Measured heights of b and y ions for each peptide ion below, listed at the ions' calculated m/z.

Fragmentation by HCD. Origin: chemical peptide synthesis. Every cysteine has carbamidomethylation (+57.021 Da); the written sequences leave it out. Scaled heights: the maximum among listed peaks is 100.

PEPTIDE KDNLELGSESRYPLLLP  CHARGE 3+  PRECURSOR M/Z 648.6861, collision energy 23
pico 116.07 intens. 50 <y1> / pico 229.15 intens. 10 <y2> / pico 244.13 intens. 1 <b2> / pico 600.30 intens. 1 <b5> / pico 615.31 intens. 1 <b11 2+> / pico 616.34 intens. 1 <y11 2+> / pico 696.84 intens. 3 <b12 2+> / pico 713.38 intens. 1 <b6>
pico 745.37 intens. 1 <b13 2+> / pico 801.91 intens. 26 <b14 2+> / pico 858.45 intens. 90 <b15 2+> / pico 914.99 intens. 100 <b16 2+>

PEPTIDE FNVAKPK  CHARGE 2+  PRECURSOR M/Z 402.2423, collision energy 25
pico 147.11 intens. 47 <y1> / pico 244.17 intens. 61 <y2> / pico 262.12 intens. 60 <b2> / pico 443.30 intens. 75 <y4> / pico 542.37 intens. 100 <y5> / pico 656.41 intens. 30 <y6>

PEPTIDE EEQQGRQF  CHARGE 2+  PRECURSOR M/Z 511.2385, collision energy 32
pico 166.09 intens. 14 <y1> / pico 259.09 intens. 9 <b2> / pico 294.14 intens. 4 <y2> / pico 318.17 intens. 2 <y5 2+> / pico 364.67 intens. 10 <b6 2+> / pico 382.20 intens. 2 <y6 2+> / pico 387.15 intens. 4 <b3> / pico 450.25 intens. 9 <y3>
pico 507.27 intens. 100 <y4> / pico 515.21 intens. 1 <b4> / pico 635.33 intens. 72 <y5> / pico 728.33 intens. 9 <b6> / pico 763.38 intens. 46 <y6> / pico 856.39 intens. 2 <b7> / pico 892.43 intens. 3 <y7>

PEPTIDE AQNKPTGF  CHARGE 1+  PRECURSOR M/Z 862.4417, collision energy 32
pico 200.10 intens. 100 <b2> / pico 314.15 intens. 60 <b3> / pico 421.21 intens. 77 <y4> / pico 442.24 intens. 19 <b4> / pico 539.29 intens. 13 <b5> / pico 549.30 intens. 26 <y5> / pico 663.35 intens. 14 <y6> / pico 697.36 intens. 10 <b7>